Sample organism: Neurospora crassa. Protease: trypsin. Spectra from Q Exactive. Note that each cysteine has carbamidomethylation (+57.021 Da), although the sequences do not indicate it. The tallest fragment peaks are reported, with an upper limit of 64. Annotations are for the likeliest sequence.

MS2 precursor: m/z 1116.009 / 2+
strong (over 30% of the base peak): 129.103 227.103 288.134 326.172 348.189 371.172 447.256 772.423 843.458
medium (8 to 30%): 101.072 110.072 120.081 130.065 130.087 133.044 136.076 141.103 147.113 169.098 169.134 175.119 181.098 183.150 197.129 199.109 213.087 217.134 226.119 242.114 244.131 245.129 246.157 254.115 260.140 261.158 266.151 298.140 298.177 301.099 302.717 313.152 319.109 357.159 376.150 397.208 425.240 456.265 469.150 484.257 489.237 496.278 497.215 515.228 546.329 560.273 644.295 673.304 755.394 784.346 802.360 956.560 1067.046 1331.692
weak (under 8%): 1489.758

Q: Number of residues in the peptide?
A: 19 residues in total.

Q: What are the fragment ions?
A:
147.113	y1
261.158	y2
348.189	y3
447.256	y4
546.329	y5
772.423	y7
843.458	y8
1331.692	y12
1489.758	y14
288.134	b2
469.150	b3
129.103	y1-H2O
130.087	y1-NH3
244.131	y2-NH3
755.394	y7-NH3
371.172	b3-H3PO4
484.257	b4-H3PO4
644.295	b5-H3PO4
802.360	b7-H3PO4
260.140	a2
141.103	internal-AP-CO
169.098	internal-AP
181.098	internal-TP-H2O
199.109	internal-TP
213.087	internal-PD
227.103	internal-PE
298.140	internal-APE
301.099	internal-CGT-H2O
319.109	internal-CGT
326.172	internal-PEV
376.150	internal-PDY
397.208	internal-APEV
425.240	internal-PEVV
489.237	internal-PDYL
560.273	internal-PDYLA
133.044	immonium C(cam)
136.076	immonium Y

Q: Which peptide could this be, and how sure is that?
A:
* TWT(+79.97)LCGTPDYLAPEVVSNK 0.98

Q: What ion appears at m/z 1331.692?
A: The identity of the m/z 1331.692 peak is y12: the last 12 residues (PDYLAPEVVSNK), charge 1+.

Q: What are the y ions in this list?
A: y1, y2, y3, y4, y5, y7, y8, y12 and y14.

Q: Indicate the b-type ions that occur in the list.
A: b2 and b3.